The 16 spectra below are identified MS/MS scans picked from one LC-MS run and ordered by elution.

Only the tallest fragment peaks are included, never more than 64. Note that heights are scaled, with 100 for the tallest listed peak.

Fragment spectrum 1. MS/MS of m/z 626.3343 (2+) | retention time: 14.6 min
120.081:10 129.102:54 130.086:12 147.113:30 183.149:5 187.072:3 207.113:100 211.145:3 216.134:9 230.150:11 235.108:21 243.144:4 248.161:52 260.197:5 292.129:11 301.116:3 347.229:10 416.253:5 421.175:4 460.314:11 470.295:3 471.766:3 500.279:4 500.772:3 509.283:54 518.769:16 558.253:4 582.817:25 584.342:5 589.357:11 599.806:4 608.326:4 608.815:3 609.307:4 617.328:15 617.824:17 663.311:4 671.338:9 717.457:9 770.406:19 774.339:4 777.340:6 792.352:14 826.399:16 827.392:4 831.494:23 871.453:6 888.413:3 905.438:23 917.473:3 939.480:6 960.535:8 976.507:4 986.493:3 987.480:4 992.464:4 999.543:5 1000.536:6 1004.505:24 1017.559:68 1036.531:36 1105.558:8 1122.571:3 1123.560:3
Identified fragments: {"120.08": "imm(F)", "129.10": "y1-H2O", "130.09": "y1-NH3", "147.11": "y1", "187.07": "internal-GE", "207.11": "a2", "230.15": "y2-H2O", "235.11": "b2", "243.14": "internal-NK", "248.16": "y2", "292.13": "b3", "301.12": "internal-GEN", "347.23": "y3", "416.25": "y7^2+", "421.18": "b4", "460.31": "y4", "470.30": "internal-KELV", "471.77": "y8-H2O^2+", "500.28": "y9-H2O^2+", "500.77": "y9-NH3^2+", "509.28": "y9^2+", "582.82": "y10^2+", "589.36": "y5", "617.33": "precursor-H2O^2+", "617.82": "precursor-NH3^2+", "663.31": "b6", "717.46": "y6", "774.34": "b7-H2O", "792.35": "b7", "831.49": "y7", "888.41": "b8-NH3", "905.44": "b8", "960.54": "y8", "976.51": "a9", "986.49": "b9-H2O", "987.48": "b9-NH3", "999.54": "y9-H2O", "1000.54": "y9-NH3", "1004.51": "b9", "1017.56": "y9", "1105.56": "b10"}
Sequence: SFGENKELVTK
Posterior probability: 0.99

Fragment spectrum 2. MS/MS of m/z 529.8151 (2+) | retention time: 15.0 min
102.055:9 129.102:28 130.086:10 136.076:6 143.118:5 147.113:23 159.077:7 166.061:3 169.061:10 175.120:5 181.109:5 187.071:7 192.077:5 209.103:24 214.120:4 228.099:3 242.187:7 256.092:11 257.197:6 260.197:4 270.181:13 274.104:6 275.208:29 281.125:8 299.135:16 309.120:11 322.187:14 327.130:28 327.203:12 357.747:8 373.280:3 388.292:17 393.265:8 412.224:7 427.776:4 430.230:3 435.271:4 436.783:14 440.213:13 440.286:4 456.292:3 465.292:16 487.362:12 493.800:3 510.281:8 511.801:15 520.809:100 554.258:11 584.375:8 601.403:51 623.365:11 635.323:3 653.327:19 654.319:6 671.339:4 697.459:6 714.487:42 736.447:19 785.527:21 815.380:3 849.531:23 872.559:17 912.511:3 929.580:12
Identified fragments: {"102.06": "a1", "129.10": "y1-H2O", "130.09": "y1-NH3", "147.11": "y1", "159.08": "a2", "169.06": "b2-H2O", "187.07": "b2", "214.12": "internal-NV", "242.19": "internal-IK", "256.09": "b3-H2O", "257.20": "y2-H2O", "274.10": "b3", "275.21": "y2", "327.13": "b4-H2O", "327.20": "internal-LNV", "357.75": "y6^2+", "388.29": "y3", "393.27": "y7^2+", "427.78": "y8-H2O^2+", "436.78": "y8^2+", "440.21": "b5-H2O", "440.29": "internal-LNVI", "456.29": "y9-H2O^2+", "465.29": "y9^2+", "487.36": "y4", "520.81": "precursor-H2O^2+", "554.26": "b6-H2O", "584.38": "y5-NH3", "601.40": "y5", "653.33": "b7-H2O", "671.34": "b7", "697.46": "y6-NH3", "714.49": "y6", "785.53": "y7", "872.56": "y8", "912.51": "b9", "929.58": "y9"}
Sequence: EGSALNVIKK
Posterior probability: 0.99

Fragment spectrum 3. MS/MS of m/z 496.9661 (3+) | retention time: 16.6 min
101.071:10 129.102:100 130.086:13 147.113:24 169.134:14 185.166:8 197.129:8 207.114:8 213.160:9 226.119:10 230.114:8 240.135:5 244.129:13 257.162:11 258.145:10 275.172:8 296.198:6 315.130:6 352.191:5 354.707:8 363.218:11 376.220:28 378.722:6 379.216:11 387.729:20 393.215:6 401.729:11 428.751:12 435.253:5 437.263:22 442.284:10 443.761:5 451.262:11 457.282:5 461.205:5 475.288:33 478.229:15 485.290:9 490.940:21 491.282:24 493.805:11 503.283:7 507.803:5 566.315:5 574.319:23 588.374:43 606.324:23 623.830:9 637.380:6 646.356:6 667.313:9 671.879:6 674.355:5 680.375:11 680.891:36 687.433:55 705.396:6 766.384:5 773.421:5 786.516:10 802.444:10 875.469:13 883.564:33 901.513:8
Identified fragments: {"101.07": "imm(Q)", "129.10": "y1-H2O", "130.09": "y1-NH3", "147.11": "y1", "169.13": "internal-PV-CO", "185.17": "internal-VI-CO", "197.13": "internal-PV", "213.16": "internal-VI", "230.11": "internal-TQ", "244.13": "internal-DK", "257.16": "y2-H2O", "258.15": "y2-NH3", "275.17": "y2", "296.20": "internal-PVV", "352.19": "b6^2+", "376.22": "y3", "393.22": "b7-NH3^2+", "401.73": "b7^2+", "442.28": "y8^2+", "451.26": "b8^2+", "457.28": "y4-H2O", "461.21": "b4-NH3", "475.29": "y4", "478.23": "b4", "491.28": "precursor-NH3^3+", "507.80": "b9^2+", "588.37": "y5", "606.32": "b5", "637.38": "y11^2+", "680.89": "y12^2+", "687.43": "y6", "786.52": "y7", "802.44": "b7", "883.56": "y8", "901.51": "b8"}
Sequence: KSFDKPVVIVTQK
Posterior probability: 0.99

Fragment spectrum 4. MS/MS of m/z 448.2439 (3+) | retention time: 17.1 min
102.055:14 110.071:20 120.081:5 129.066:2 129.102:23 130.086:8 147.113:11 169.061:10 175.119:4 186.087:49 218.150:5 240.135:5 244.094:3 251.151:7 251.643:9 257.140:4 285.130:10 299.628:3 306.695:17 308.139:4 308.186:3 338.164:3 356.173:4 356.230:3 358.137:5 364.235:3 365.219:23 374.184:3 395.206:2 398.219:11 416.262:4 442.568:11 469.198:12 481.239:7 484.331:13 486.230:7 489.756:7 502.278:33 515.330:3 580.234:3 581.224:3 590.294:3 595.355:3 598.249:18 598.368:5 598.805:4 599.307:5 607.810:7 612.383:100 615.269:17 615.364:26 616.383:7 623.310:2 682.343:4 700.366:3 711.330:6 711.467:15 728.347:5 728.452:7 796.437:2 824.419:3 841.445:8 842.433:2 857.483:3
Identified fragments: {"102.06": "imm(E)", "110.07": "imm(H)", "120.08": "imm(F)", "129.10": "y1-H2O", "130.09": "y1-NH3", "147.11": "y1", "218.15": "y2", "240.14": "b2-H2O", "244.09": "internal-EN", "251.15": "internal-IH", "251.64": "y4^2+", "299.63": "b5-NH3^2+", "308.14": "b5^2+", "308.19": "y5^2+", "356.17": "b6-NH3^2+", "358.14": "internal-ENN", "364.24": "internal-IIH", "365.22": "y3", "398.22": "internal-IHF", "442.57": "precursor-NH3^3+", "469.20": "b4-NH3", "481.24": "b8-NH3^2+", "486.23": "b4", "489.76": "b8^2+", "502.28": "y4", "590.29": "b10-NH3^2+", "598.25": "b5-NH3", "598.81": "b10^2+", "599.31": "y10-NH3^2+", "607.81": "y10^2+", "615.27": "b5", "615.36": "y5", "700.37": "a6", "711.33": "b6-NH3", "728.35": "b6", "728.45": "y6", "824.42": "b7-NH3", "841.45": "b7", "857.48": "y7"}
Sequence: KENNEIIHFAK
Posterior probability: 0.99

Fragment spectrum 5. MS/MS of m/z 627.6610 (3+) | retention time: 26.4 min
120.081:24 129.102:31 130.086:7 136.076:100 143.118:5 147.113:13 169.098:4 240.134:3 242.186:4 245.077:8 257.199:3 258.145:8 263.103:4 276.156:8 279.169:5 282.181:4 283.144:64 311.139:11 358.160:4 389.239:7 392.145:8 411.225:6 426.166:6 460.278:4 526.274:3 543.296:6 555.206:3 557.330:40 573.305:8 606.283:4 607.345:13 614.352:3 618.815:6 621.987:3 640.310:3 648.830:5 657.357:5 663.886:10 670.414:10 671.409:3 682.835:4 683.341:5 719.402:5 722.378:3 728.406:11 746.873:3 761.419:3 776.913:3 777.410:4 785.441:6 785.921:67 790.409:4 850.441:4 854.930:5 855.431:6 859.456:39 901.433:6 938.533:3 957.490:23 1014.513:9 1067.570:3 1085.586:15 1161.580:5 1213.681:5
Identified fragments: {"120.08": "imm(F)", "129.10": "y1-H2O", "130.09": "y1-NH3", "136.08": "imm(Y)", "147.11": "y1", "169.10": "internal-PA", "242.19": "internal-IK", "245.08": "internal-DE", "257.20": "internal-KK", "258.15": "y2-H2O", "263.10": "internal-FD", "276.16": "y2", "279.17": "y5^2+", "282.18": "internal-IPA", "283.14": "a2", "311.14": "b2", "358.16": "internal-DEI", "389.24": "y3", "392.15": "internal-FDE", "411.23": "internal-PALE", "426.17": "b3", "460.28": "y4", "543.30": "y10^2+", "555.21": "b4", "557.33": "y5", "573.31": "y15^3+", "606.28": "b10^2+", "607.35": "y11^2+", "621.99": "precursor-NH3^3+", "663.89": "y12^2+", "670.41": "y6", "719.40": "y13-H2O^2+", "728.41": "y13^2+", "746.87": "b13^2+", "776.91": "y14-H2O^2+", "777.41": "y14-NH3^2+", "785.44": "y7", "785.92": "y14^2+", "859.46": "y15^2+", "957.49": "y9", "1067.57": "y10-H2O", "1085.59": "y10", "1213.68": "y11"}
Sequence: YFDEIKKGDDIPALEK
Posterior probability: 0.99

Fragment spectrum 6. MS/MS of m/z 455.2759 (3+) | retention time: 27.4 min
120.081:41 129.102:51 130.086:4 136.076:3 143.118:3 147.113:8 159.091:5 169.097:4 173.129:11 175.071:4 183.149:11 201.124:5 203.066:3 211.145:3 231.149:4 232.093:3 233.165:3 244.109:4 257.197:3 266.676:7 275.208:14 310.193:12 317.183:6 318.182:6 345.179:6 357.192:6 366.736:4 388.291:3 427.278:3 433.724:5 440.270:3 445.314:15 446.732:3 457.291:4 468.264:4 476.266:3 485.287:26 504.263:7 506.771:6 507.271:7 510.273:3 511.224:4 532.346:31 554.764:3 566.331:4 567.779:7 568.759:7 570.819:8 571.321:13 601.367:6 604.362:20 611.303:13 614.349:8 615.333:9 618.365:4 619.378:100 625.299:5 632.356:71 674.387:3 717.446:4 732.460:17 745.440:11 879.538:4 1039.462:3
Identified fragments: {"120.08": "imm(F)", "129.10": "y1-H2O", "130.09": "y1-NH3", "147.11": "y1", "159.09": "imm(W)", "173.13": "internal-IS-CO", "175.07": "internal-SS", "201.12": "internal-IS", "232.09": "internal-SSG", "244.11": "internal-WG", "257.20": "y2-H2O", "266.68": "y5^2+", "275.21": "y2", "310.19": "y6^2+", "318.18": "internal-GLF", "345.18": "internal-ISSG", "357.19": "internal-WGL", "366.74": "y7^2+", "388.29": "y3", "440.27": "y8^2+", "445.31": "y4", "457.29": "a4", "468.26": "b4-NH3", "485.29": "b4", "504.26": "internal-WGLF", "532.35": "y5", "601.37": "y6-H2O", "604.36": "a5", "614.35": "b5-H2O", "615.33": "b5-NH3", "618.37": "y11^2+", "619.38": "y6", "632.36": "b5", "717.45": "a6", "732.46": "y7", "745.44": "b6", "879.54": "y8"}
Sequence: KWGLFISSGIKK
Posterior probability: 0.99

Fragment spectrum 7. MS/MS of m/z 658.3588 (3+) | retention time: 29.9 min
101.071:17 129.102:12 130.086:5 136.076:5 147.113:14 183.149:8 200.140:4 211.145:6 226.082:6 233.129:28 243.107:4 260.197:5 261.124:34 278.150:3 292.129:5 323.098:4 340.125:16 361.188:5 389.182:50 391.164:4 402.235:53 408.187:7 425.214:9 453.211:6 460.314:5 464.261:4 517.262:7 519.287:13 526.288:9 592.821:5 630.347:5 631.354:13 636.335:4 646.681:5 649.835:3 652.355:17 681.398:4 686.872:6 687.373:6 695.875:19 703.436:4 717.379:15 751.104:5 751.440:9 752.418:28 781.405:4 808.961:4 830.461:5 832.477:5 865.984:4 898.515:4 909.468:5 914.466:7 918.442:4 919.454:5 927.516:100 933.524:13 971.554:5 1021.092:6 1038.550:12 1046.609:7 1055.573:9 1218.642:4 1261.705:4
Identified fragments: {"101.07": "a1", "129.10": "y1-H2O", "130.09": "y1-NH3", "147.11": "y1", "226.08": "b2-NH3", "243.11": "b2", "260.20": "y2", "340.13": "b3-NH3", "453.21": "b4-NH3", "460.31": "y4", "631.35": "y11^2+", "652.36": "precursor-H2O^3+", "686.87": "y12-H2O^2+", "687.37": "y12-H2O^2+ 13C", "695.88": "y12^2+", "703.44": "y6", "752.42": "y13^2+", "808.96": "y14^2+", "832.48": "y7", "865.98": "y15^2+", "933.52": "y8", "1046.61": "y9", "1261.71": "y11"}
Sequence: QNNIIESQLTEKDSLLK
Posterior probability: 0.99

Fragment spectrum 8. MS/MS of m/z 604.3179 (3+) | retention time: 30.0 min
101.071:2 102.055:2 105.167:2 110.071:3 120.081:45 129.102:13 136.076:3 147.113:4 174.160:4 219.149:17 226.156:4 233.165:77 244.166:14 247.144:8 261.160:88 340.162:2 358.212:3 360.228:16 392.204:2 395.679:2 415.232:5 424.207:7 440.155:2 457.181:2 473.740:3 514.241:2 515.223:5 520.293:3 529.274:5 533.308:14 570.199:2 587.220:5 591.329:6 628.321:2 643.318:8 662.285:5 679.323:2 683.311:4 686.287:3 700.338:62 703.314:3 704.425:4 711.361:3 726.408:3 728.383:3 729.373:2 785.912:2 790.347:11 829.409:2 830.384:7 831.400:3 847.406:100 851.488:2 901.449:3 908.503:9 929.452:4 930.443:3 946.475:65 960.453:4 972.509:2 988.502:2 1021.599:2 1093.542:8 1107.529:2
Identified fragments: {"101.07": "imm(Q)", "102.06": "imm(E)", "120.08": "imm(F)", "129.10": "y1-H2O", "147.11": "y1", "395.68": "b6^2+", "515.22": "b4", "520.29": "y4", "591.33": "y5", "662.29": "b5", "704.43": "y6", "790.35": "b6", "851.49": "y7", "908.50": "y8", "960.45": "b8", "1021.60": "y9", "1107.53": "b9"}
Sequence: NREDFQIGFLAMNKK
Posterior probability: 0.90
Probably co-isolated: LFVFGNNGNPK, 2+, precursor 603.82. Ions: y2 244.17, b2 261.16, y3 358.21, b3 360.23, y4 415.23, y5 529.27, y6 643.32, y7 700.34, y8 847.41, y9 946.48, y10 1093.54

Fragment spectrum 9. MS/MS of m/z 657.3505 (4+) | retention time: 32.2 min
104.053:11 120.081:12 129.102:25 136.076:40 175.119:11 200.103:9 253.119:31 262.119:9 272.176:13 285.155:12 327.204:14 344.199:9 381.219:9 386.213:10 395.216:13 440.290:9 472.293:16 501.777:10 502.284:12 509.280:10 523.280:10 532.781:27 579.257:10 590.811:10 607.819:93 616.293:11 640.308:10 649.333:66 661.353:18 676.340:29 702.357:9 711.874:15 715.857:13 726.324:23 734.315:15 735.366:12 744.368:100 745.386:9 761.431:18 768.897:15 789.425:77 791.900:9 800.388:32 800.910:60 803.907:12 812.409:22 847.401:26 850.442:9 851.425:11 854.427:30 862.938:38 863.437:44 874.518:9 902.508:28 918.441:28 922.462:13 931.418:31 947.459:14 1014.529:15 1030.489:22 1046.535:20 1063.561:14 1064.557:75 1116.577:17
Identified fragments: {"104.05": "imm(M)", "120.08": "imm(F)", "136.08": "imm(Y)", "175.12": "y1", "386.21": "b7-H2O^2+", "395.22": "b7^2+", "502.28": "b9^2+", "532.78": "y9^2+", "579.26": "y5", "661.35": "y12^2+", "676.34": "b6", "711.87": "y13^2+", "726.32": "y6", "761.43": "a7", "768.90": "y14^2+", "789.43": "b7", "803.91": "y15-NH3^2+", "812.41": "y15^2+", "854.43": "y7", "862.94": "y16^2+", "863.44": "y16^2+ 13C", "874.52": "a8", "902.51": "b8", "1046.54": "y9-H2O", "1064.56": "y9"}
Sequence: YRTPGTLITSNTSGIPIKFMSEGR
Posterior probability: 0.99
Probably co-isolated: GINLAIEDMSPR, 2+, precursor 658.34. Ions: b3 285.16, y6 734.32, y7 847.40, y8 918.44

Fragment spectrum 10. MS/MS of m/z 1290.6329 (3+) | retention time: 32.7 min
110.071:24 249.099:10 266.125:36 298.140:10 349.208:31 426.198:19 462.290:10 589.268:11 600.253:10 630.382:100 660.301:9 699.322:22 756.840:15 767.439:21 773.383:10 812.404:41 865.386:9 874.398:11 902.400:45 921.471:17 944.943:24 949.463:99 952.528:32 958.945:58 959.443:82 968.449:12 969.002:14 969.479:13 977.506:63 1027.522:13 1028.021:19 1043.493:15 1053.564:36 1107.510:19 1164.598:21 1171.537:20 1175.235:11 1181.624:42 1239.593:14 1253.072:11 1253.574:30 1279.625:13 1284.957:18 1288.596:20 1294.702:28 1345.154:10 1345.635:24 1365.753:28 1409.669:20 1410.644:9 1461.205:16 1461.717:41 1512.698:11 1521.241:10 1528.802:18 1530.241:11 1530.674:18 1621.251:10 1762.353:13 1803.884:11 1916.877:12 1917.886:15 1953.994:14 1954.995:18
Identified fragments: {"110.07": "imm(H)", "266.13": "internal-QH", "298.14": "internal-PAE", "349.21": "y3", "426.20": "internal-PAEQ", "462.29": "y4", "600.25": "b5", "630.38": "y6", "660.30": "internal-PAEQYA", "699.32": "b6", "756.84": "b13^2+", "767.44": "y7", "812.40": "b7", "865.39": "b15-NH3^2+", "902.40": "b16^2+", "921.47": "a8", "949.46": "b8", "952.53": "y9", "958.95": "b17^2+", "959.44": "b17^2+ 13C", "969.00": "y18-NH3^2+", "977.51": "y18^2+", "1053.56": "y10", "1107.51": "b20^2+", "1164.60": "y11-NH3", "1171.54": "b21^2+", "1181.62": "y11", "1253.07": "b22^2+", "1253.57": "b22^2+ 13C", "1284.96": "precursor-NH3^3+", "1288.60": "b23^2+", "1294.70": "y12", "1365.75": "y13", "1461.21": "y27^2+", "1461.72": "y27^2+ 13C", "1521.24": "y28-NH3^2+", "1528.80": "y14", "1916.88": "b17", "1917.89": "b17 13C", "1953.99": "y18", "1955.00": "y18 13C"}
Sequence: H[Oxidation]QGFNVLHPMGYDSFGLPAEQYAIQTGQHPAITTK
Posterior probability: 0.90
Runners-up: HQGFNVLH[Oxidation]PMGYDSFGLPAEQYAIQTGQHPAITTK 0.05
The peaks do not settle the modification site.

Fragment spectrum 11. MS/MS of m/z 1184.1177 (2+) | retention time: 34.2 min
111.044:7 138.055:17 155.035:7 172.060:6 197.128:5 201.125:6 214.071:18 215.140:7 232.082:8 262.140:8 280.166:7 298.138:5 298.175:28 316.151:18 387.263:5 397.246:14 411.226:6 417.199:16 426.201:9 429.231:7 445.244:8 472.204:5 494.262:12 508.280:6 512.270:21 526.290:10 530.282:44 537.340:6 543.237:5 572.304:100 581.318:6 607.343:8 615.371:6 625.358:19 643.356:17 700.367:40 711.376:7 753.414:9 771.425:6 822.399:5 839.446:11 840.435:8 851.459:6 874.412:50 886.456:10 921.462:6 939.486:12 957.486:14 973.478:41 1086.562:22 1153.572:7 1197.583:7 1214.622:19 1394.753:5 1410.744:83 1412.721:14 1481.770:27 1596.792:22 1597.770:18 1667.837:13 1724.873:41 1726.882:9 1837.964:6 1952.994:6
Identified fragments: {"197.13": "b2-H2O", "201.13": "internal-TV", "215.14": "b2", "262.14": "y2", "298.14": "internal-TVD-H2O", "298.18": "b3-H2O", "316.15": "internal-TVD", "397.25": "b4-H2O", "417.20": "internal-TTVD", "426.20": "internal-PNVD", "512.27": "b5-H2O", "530.28": "b5", "537.34": "internal-PVQIV", "572.30": "y5", "615.37": "a6", "625.36": "b6-H2O", "643.36": "b6", "700.37": "y7", "753.41": "b8-H2O", "771.43": "b8", "874.41": "y8", "886.46": "b9", "939.49": "b10-H2O", "957.49": "b10", "973.48": "y9", "1086.56": "y10", "1197.58": "y11-NH3", "1214.62": "y11", "1394.75": "b14", "1410.74": "y13", "1481.77": "y14", "1596.79": "y15", "1667.84": "b16", "1724.87": "b17", "1837.96": "y18", "1952.99": "y19"}
Sequence: LTTVDIGADAPVQIVC[+71.0371]GAPNVDK
Posterior probability: 0.90

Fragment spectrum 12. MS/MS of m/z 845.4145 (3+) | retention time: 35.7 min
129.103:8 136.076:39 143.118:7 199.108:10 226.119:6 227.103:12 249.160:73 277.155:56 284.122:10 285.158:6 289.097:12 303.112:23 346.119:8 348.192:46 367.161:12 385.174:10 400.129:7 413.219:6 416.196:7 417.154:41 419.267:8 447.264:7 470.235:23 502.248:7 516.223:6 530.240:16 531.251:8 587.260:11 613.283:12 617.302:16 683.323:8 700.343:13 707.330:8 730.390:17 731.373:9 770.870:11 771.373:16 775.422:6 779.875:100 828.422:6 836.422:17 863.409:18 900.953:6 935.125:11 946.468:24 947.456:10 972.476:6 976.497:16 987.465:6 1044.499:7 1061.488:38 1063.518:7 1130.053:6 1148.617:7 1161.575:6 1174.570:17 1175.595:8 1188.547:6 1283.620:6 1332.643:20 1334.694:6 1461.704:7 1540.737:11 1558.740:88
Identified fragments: {"129.10": "y1-H2O", "136.08": "imm(Y)", "199.11": "internal-PE-CO", "227.10": "internal-PE", "249.16": "a2", "277.16": "b2", "284.12": "internal-PEG", "285.16": "internal-AVN", "289.10": "internal-NC[+71.0371]", "303.11": "internal-C[+71.0371]GA", "346.12": "internal-NC[+71.0371]G", "348.19": "b3", "385.17": "internal-PEGT", "413.22": "y3", "416.20": "internal-C[+71.0371]GAI", "417.15": "internal-NC[+71.0371]GA", "419.27": "a4", "447.26": "b4", "470.24": "y4", "531.25": "y9^2+", "613.28": "internal-PEGTID", "617.30": "y5", "730.39": "y6", "770.87": "y14-H2O^2+", "771.37": "y14-NH3^2+", "779.88": "y14^2+", "836.42": "y15^2+", "863.41": "b8", "946.47": "y8", "976.50": "b9", "987.47": "y18^2+", "1044.50": "y19^2+", "1061.49": "y9", "1130.05": "b21^2+", "1174.57": "y10", "1332.64": "y12", "1461.70": "y13", "1540.74": "y14-H2O", "1558.74": "y14"}
Sequence: YIAVNC[+71.0371]GAIPEGTIDSELFGHEK
Posterior probability: 0.90

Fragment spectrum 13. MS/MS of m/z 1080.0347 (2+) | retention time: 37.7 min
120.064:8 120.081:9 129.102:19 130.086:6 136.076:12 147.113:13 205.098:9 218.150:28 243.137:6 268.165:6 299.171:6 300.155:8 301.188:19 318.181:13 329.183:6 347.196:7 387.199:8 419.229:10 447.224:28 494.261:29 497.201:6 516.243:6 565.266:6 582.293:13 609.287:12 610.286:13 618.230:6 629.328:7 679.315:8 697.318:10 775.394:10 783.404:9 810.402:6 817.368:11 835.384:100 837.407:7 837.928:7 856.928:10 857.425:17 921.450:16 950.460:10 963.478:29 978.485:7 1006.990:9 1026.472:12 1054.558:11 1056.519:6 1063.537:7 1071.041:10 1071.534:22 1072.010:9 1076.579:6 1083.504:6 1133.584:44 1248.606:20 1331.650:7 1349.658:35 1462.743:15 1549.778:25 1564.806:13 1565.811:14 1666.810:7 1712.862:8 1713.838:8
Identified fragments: {"120.08": "imm(F)", "129.10": "y1-H2O", "130.09": "y1-NH3", "136.08": "imm(Y)", "147.11": "y1", "205.10": "b2", "218.15": "y2", "300.16": "internal-GIE", "318.18": "b3", "329.18": "y3-H2O", "347.20": "y3", "419.23": "a4", "447.22": "b4", "494.26": "y4", "582.29": "a5", "609.29": "y5", "610.29": "b5", "679.32": "b6-H2O", "697.32": "b6", "775.39": "y14^2+", "810.40": "b7", "817.37": "y7-H2O", "835.38": "y7", "856.93": "y15^2+", "857.43": "y15^2+ 13C", "921.45": "y16^2+", "963.48": "y8", "1006.99": "b18^2+", "1026.47": "b9", "1083.50": "b10", "1133.58": "y10", "1248.61": "y11", "1331.65": "y12-H2O", "1349.66": "y12", "1462.74": "y13", "1549.78": "y14"}
Sequence: FGIEYSLTDGLKPEDFEAK
Posterior probability: 0.99
Probably co-isolated: NAIKVDNALDYQTNIPGIYAIGDVNTYPGK, 3+, precursor 1079.89. Ions: b3 299.17, y3 301.19, y9 950.46, b10 1054.56, y10 1063.54, y15 1564.81

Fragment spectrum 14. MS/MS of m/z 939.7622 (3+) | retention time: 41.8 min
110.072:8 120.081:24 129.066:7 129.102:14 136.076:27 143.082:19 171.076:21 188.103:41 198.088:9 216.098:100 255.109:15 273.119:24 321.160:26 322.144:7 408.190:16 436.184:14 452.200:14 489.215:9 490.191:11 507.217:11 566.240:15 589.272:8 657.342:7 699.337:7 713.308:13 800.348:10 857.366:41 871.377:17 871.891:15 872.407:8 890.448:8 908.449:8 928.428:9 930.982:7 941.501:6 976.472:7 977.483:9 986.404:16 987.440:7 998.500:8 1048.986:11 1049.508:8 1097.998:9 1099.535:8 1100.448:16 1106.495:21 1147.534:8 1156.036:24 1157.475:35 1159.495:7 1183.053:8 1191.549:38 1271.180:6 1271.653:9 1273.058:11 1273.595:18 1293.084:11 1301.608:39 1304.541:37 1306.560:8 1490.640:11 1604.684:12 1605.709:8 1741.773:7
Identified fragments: {"110.07": "imm(H)", "120.08": "imm(F)", "129.10": "y1-H2O", "136.08": "imm(Y)", "188.10": "a2", "198.09": "b2-H2O", "216.10": "b2", "255.11": "b3-H2O", "273.12": "b3", "321.16": "y2", "408.19": "a4", "436.18": "b4", "452.20": "y3", "489.22": "b5-H2O", "490.19": "b5-NH3", "507.22": "b5", "566.24": "y4", "713.31": "y5", "800.35": "y6", "857.37": "y7", "871.38": "y15^2+", "986.40": "y8", "1048.99": "y18^2+", "1100.45": "y9", "1106.50": "y19^2+", "1156.04": "y20^2+", "1157.48": "y10", "1191.55": "y21^2+", "1293.08": "y23-NH3^2+", "1304.54": "y11", "1490.64": "y13", "1604.68": "y14"}
Sequence: NTGYAVDELLHNSVFGNEGSFNMC[+71.0371]K
Posterior probability: 0.90

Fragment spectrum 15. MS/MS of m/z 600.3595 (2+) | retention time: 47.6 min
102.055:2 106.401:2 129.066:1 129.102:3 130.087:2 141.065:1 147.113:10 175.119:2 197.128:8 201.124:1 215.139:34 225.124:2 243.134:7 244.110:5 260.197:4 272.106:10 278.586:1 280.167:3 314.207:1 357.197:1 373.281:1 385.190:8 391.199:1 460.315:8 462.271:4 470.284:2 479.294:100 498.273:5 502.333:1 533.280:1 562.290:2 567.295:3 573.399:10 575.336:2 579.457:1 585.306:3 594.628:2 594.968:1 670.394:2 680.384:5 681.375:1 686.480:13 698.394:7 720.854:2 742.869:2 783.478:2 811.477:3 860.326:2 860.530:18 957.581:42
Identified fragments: {"102.06": "a1", "129.10": "y1-H2O", "130.09": "y1-NH3", "147.11": "y1", "201.12": "internal-LS", "215.14": "a2", "225.12": "b2-H2O", "243.13": "b2", "244.11": "internal-PC[+71.0371]-CO", "260.20": "y2", "272.11": "internal-PC[+71.0371]", "314.21": "internal-ILS", "373.28": "y3", "385.19": "internal-LPC[+71.0371]", "460.32": "y4", "470.28": "y8-H2O^2+", "479.29": "y8^2+", "498.27": "internal-LPC[+71.0371]I", "573.40": "y5", "585.31": "internal-PC[+71.0371]ILS", "686.48": "y6", "698.39": "internal-PC[+71.0371]ILSL", "860.53": "y7", "957.58": "y8"}
Sequence: ELPC[+71.0371]ILSLLK
Posterior probability: 0.90

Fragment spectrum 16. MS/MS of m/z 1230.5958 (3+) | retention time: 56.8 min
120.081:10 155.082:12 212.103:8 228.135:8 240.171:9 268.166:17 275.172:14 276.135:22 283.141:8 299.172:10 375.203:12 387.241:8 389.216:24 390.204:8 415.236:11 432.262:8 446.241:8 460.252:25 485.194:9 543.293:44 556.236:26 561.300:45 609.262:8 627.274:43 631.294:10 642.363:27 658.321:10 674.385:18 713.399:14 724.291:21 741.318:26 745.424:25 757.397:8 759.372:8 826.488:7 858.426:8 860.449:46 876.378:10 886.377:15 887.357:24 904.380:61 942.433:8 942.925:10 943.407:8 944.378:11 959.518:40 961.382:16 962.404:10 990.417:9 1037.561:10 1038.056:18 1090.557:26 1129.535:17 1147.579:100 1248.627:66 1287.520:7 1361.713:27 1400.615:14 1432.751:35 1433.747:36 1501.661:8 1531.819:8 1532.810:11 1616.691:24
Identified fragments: {"120.08": "imm(F)", "155.08": "internal-GP", "212.10": "internal-PN", "228.14": "internal-QV", "268.17": "internal-PGL", "275.17": "y3", "276.14": "internal-FQ", "283.14": "internal-PNA", "299.17": "internal-QVA", "375.20": "internal-FQV", "389.22": "y4", "415.24": "internal-PGLF", "446.24": "internal-GLFQ", "460.25": "y5", "543.29": "y6-H2O", "556.24": "b6", "561.30": "y6", "609.26": "b7-H2O", "627.27": "b7", "642.36": "internal-PGLFQV", "674.39": "y7", "724.29": "b8-NH3", "741.32": "b8", "745.42": "y8", "860.45": "y9", "886.38": "b9-H2O", "887.36": "b9-NH3", "904.38": "b9", "944.38": "b10-NH3", "959.52": "y10", "1037.56": "y21^2+", "1038.06": "y21^2+ 13C", "1090.56": "y11", "1147.58": "y12", "1248.63": "y13", "1287.52": "b13", "1361.71": "y14", "1400.62": "b14", "1432.75": "y15", "1433.75": "y15 13C", "1501.66": "b15", "1531.82": "y16", "1532.81": "y16 13C", "1616.69": "b16"}
Sequence: TGDPNAANYGPNDITDPGLFQVALTGMVDALTANGAK
Posterior probability: 0.99

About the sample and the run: Species listed for the study: Cellulophaga lytica and Pseudosulfitobacter pseudonitzschiae. The study examines how coculture on agar affects the proteomes of the marine bacteria Pseudosulfitobacter pseudonitzschiae SW and Cellulophaga lytica PlyA2, which interact through microbial hitchhiking. Monocultures of each strain and cocultures were grown on rich marine agar, with four biological replicate plates per condition, and analysed by label-free shotgun proteomics. The sample: material: cells from agar colonies; medium: RMAR agar (1.2% agar). Proteins were cut into peptides with trypsin. Data were collected with HCD fragmentation on Orbitrap Exploris 480.